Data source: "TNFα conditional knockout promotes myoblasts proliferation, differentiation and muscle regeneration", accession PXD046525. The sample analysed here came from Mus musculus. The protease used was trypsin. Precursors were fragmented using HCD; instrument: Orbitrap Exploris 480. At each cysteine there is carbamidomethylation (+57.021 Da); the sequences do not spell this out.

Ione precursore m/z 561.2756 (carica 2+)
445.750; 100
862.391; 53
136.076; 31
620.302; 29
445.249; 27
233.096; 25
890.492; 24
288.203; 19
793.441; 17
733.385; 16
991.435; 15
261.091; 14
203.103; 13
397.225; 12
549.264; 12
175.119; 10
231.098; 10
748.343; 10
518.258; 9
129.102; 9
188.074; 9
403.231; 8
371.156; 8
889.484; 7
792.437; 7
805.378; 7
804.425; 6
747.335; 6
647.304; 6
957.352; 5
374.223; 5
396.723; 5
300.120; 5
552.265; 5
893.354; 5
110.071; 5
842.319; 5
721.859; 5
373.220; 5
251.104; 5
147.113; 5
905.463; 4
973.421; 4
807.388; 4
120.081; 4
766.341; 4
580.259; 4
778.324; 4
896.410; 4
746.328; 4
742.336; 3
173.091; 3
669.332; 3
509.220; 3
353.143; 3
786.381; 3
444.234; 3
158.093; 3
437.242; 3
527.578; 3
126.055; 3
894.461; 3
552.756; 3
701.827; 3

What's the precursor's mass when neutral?
1120.537 Da, obtained as 2 × (m/z − 1.00728).

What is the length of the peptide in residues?
Residue count: 11.

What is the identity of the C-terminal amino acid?
R = arginine.

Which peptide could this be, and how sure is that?
ESTALASTGER (0.99)

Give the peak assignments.
y1 (175.119), y5 (549.264), y6 (620.302), y7 (733.385), y8 (804.425), y9 (905.463), y1-NH3 (158.093), y9-H2O++ (444.234), b3-H2O (300.120), b4-H2O (371.156)

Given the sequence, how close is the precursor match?
Since the calculated m/z is 561.2753, the error works out to +0.5 ppm.